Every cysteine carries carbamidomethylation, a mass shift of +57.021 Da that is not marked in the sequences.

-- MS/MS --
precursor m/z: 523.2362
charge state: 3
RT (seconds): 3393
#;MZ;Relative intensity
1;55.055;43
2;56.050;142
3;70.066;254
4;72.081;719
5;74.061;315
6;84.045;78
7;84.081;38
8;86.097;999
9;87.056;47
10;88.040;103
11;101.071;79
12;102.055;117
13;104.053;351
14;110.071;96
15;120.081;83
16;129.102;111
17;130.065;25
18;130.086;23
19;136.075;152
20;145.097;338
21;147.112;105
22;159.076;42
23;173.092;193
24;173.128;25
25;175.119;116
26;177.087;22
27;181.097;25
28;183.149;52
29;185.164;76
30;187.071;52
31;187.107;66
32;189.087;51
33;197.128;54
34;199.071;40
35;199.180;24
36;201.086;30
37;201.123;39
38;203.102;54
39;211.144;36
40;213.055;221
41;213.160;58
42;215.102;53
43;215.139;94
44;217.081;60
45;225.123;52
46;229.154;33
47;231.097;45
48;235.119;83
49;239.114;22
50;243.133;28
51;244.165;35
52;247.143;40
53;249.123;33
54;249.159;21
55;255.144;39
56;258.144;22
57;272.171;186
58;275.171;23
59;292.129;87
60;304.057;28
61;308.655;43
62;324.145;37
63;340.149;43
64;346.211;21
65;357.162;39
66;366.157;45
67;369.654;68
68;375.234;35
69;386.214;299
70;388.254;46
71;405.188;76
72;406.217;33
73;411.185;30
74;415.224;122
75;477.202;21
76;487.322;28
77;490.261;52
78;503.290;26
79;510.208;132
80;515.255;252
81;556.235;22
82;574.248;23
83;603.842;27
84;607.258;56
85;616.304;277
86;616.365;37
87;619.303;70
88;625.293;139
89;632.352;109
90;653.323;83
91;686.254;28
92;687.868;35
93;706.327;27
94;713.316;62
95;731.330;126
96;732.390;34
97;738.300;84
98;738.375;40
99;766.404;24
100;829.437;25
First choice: MPHWADVDTENPR
Confidence: 99%
Lower-ranked matches: n/a
Bonds covered: 8 of 12
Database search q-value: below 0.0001
From protein: GDSL Lipase/Acylhydrolase (CNAG_05504, J9W1R8)
Protein positions: 245-257
Protein's organism: Cryptococcus neoformans
Neutral mass: 1566.687 Da
What each peak is: 175.119 = y1, 272.171 = y2, 386.214 = y3, 515.255 = y4, 616.304 = y5, 308.655 = y5++, 731.330 = y6, 366.157 = b3, 738.300 = b6, 369.654 = b6++, 255.144 = y2-NH3, 249.123 = y4-H2O++, 713.316 = y6-H2O, 357.162 = y6-H2O++, 510.208 = HWAD internal, 607.258 = PHWAD internal, 706.327 = PHWADV internal, 70.066 = P immonium, 72.081 = V immonium, 74.061 = T immonium, 84.045 = E-H2O immonium, 87.056 = N immonium, 88.040 = D immonium, 102.055 = E immonium, 104.053 = M immonium, 110.071 = H immonium

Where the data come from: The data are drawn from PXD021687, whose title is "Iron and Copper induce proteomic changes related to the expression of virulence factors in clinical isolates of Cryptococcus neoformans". The biological material was derived from Cryptococcus neoformans VNI. Sample conditions: strain: clinical isolate 2807 (VNI); material: cytoplasmic protein extract of yeast cells; medium: minimal medium. Proteolysis: trypsin. Source instrument: Q Exactive HF.